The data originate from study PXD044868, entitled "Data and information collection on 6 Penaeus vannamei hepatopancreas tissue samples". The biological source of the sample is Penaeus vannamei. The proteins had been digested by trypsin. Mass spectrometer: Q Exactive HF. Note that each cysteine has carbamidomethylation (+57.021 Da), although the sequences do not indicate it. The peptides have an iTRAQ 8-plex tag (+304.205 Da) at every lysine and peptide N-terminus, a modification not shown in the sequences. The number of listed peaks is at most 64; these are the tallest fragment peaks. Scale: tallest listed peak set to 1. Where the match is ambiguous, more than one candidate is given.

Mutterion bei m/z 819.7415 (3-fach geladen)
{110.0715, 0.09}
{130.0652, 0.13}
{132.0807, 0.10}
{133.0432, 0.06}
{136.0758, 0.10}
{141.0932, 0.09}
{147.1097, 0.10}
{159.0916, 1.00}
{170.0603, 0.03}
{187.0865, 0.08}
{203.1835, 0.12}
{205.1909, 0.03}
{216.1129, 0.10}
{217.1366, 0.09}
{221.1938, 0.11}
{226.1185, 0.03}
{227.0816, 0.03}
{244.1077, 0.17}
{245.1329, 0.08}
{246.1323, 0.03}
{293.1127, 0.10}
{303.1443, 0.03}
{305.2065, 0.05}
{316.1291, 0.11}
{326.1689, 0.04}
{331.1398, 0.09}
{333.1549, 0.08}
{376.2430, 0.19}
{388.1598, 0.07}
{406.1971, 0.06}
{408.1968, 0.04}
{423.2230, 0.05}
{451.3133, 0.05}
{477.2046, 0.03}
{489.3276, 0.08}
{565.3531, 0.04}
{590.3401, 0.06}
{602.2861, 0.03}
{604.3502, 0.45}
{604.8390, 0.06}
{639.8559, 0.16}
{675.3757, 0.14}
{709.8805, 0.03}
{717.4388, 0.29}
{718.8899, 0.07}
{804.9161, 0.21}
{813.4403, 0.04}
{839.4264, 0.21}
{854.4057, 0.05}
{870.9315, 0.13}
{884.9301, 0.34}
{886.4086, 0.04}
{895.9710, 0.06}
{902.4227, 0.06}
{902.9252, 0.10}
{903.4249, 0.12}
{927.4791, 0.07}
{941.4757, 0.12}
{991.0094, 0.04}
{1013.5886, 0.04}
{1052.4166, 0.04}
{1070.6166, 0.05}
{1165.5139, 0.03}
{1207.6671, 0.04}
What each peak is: 333.1549 is y3 +WGA | 477.2046 is y5 +SG | 376.2430 is b1 +A | 489.3276 is b2 +I | 604.3502 is b3 +D | 717.4388 is b4 +I | 1013.5886 is b7 +PAQ | 1070.6166 is b8 +G | 1207.6671 is b9 +H | 639.8559 is b10²⁺ +A | 675.3757 is b11²⁺ +A | 718.8899 is b12²⁺ +S | 804.9161 is b14²⁺ +GD | 884.9301 is b15²⁺ +C | 941.4757 is b16²⁺ +I | 991.0094 is b17²⁺ +V | 709.8805 is b12-H2O²⁺ | 216.1129 is GW-CO internal | 244.1077 is GW internal | 326.1689 is DIP internal | 331.1398 is SGW internal | 388.1598 is SGWG internal | 110.0715 is H immonium | 133.0432 is C(cam) immonium | 159.0916 is W immonium
Putative IDs: {"AIDIPAQGHAASGDCIVSGWGA": 0.99}
Modifications: only the fixed ones | Elemental formula: C99[13C]7H165N30[15N]O34S | Error: -1.4 ppm | Precursor neutral mass: 2456.203 Da | Specificity: one end was not made by the enzyme | Order not fixed by the main ion series: P5-Q7, G13-D14, S18-G19, W20-A22